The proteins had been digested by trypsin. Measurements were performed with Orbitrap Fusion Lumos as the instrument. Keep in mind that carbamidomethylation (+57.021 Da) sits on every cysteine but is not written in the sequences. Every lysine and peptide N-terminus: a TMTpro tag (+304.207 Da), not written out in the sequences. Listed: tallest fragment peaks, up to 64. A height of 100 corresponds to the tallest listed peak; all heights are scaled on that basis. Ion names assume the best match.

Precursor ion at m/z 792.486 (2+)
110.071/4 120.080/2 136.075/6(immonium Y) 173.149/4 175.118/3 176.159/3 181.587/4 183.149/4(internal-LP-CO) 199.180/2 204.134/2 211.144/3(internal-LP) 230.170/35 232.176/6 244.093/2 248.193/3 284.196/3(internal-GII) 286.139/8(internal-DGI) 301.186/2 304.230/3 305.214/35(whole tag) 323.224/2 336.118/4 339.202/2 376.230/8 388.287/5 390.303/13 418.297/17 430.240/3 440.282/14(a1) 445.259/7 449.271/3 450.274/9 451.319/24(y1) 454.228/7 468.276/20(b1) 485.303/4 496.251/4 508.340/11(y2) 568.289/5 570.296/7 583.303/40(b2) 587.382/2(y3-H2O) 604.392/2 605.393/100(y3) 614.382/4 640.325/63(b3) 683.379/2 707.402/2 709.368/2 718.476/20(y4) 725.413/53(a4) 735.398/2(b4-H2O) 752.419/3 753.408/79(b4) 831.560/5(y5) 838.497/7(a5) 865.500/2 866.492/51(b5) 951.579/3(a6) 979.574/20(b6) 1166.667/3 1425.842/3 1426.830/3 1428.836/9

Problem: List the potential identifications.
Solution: {"YDGIILPGK": "firm, 99%"}

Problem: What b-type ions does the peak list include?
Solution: b1, b2, b3, b4, b5 and b6.

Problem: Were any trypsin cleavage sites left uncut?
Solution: None.

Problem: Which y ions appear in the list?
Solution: y1, y2, y3, y4 and y5.